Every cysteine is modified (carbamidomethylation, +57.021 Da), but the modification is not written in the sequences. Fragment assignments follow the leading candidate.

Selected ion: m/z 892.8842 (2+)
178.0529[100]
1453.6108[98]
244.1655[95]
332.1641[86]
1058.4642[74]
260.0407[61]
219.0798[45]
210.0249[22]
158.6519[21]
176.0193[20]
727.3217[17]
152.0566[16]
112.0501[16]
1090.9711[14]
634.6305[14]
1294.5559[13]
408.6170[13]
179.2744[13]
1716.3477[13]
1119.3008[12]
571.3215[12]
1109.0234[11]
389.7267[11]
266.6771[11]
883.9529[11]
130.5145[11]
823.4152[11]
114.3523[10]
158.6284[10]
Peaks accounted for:
y2 +PK: 244.17
y5 +NNV: 571.32
y13: 1453.61
b2 +M[+15.9949]A: 219.08
b3 +I: 332.16
Assignment: M[+15.9949]AICGSCGMMVNNVPK
Assignment confidence: high
Modified residues: oxidation on M1; Chemical formula: C70H121N21O23S5; Error: -0.5 ppm; Matched intensity: 39%; Bond coverage: 4 of 15; Protein match: Fumarate reductase iron-sulfur subunit (frdB, P0AC49); Location: 60-75; Order not fixed by the main ion series: M1-A2, C4-V11, N12-V14, P15-K16

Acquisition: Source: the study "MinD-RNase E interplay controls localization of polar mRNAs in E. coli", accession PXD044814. Taxonomy: Escherichia coli. The sample was digested using trypsin. The experiment used Q Exactive Plus as its mass spectrometer. Processing: isotope clusters collapsed and converted to charge 1; other peaks left as measured.